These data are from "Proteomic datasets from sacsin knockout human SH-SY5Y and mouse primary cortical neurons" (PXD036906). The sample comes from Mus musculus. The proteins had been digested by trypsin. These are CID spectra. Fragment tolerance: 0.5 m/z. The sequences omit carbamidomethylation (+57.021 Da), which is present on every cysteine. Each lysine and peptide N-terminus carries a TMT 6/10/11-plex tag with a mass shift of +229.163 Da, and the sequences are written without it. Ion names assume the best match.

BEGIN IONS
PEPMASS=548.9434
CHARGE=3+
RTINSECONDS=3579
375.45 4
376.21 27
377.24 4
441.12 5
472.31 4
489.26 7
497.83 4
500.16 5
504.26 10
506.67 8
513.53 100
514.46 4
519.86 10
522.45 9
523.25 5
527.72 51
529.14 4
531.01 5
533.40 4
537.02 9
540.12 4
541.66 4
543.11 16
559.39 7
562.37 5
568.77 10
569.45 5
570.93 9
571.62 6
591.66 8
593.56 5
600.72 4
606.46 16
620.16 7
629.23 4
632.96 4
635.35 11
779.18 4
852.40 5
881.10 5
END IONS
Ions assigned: y6++ (513.53), y1+ (376.21), precursor-H2O+++ (543.11), b8++ or y8-H2O++ (635.35), y2+ (504.26), b7++ (570.93), b6++ (506.67), b3+ (620.16), b5++ (441.12), y1+ iso1 (377.24)
Top hit: QDFNM[Oxidation]MEQK
Chance of being right: 80%
Competing matches: QDFNMM[Oxidation]EQK 10%
The site of the modification is ambiguous.
Protein match: Alpha-adducin (Add1, Q9QYC0); Measured neutral mass: 1643.808 Da